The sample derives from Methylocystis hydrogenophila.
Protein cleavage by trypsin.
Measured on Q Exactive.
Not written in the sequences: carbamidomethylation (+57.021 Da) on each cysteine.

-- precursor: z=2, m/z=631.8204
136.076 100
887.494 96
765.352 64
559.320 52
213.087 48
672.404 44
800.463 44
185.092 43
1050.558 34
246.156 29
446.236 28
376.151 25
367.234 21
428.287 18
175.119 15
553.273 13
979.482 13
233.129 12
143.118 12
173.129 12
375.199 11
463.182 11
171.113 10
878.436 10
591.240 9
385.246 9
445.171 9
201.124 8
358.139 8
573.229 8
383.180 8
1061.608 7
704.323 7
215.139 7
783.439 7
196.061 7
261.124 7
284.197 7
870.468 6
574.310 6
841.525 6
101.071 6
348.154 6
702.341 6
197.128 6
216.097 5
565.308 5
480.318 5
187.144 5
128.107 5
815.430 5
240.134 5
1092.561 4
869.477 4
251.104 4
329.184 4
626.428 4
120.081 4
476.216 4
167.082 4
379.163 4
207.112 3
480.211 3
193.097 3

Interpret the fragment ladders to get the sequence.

The precursor at m/z 631.8204 with charge 2+ has a neutral mass of 1261.626 Da.

y series (read from the C-terminus; start 19.018, water plus a proton):
y1 175.119: +156.101 = R
y2 246.156: +71.037 = A
y3 375.199: +129.043 = E
y4 446.236: +71.037 = A
y5 559.320: +113.084 = L/I
y6 672.404: +113.084 = L/I
y7 800.463: +128.059 = Q
y8 887.494: +87.031 = S
y9 1050.558: +163.064 = Y
Interval from the last y ion to the full peptide (MH+): 212.08 = a gap (could be D + P, in either order)

With a proton (1.007) as the starting point, the b ladder from the N-terminus reads:
b2 213.087: +212.080 = a gap (could be D + P, in either order)
b3 376.151: +163.064 = Y
b4 463.182: +87.031 = S
b5 591.240: +128.058 = Q
b6 704.323: +113.083 = L/I

What the steps support is <212.080>YSQLLAEAR; they leave the rest open. Read L as L or I.

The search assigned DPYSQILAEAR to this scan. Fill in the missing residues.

- DP: calculated 212.080, observed 212.080
Calculated mass 1261.630 Da; observed 1261.626 Da.

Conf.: very strong, 99%
Matched peaks:
| m/z | ion |
|---|---|
| 101.071 | imm(Q) |
| 136.076 | imm(Y) |
| 175.119 | y1 |
| 185.092 | a2 |
| 213.087 | b2 |
| 216.097 | SQ internal |
| 233.129 | PY-28 internal |
| 246.156 | y2 |
| 251.104 | YS internal |
| 261.124 | PY internal |
| 329.184 | SQI internal |
| 348.154 | a3 |
| 358.139 | b3-18 |
| 375.199 | y3 |
| 376.151 | b3 |
| 379.163 | YSQ internal |
| 445.171 | b4-18 |
| 446.236 | y4 |
| 463.182 | b4 |
| 476.216 | PYSQ internal |
| 559.320 | y5 |
| 565.308 | y10-18^2 |
| 573.229 | b5-18 |
| 574.310 | y10^2 |
| 591.240 | b5 |
| 672.404 | y6 |
| 704.323 | b6 |
| 783.439 | y7-17 |
| 800.463 | y7 |
| 869.477 | y8-18 |
| 870.468 | y8-17 |
| 887.494 | y8 |
| 1050.558 | y9 |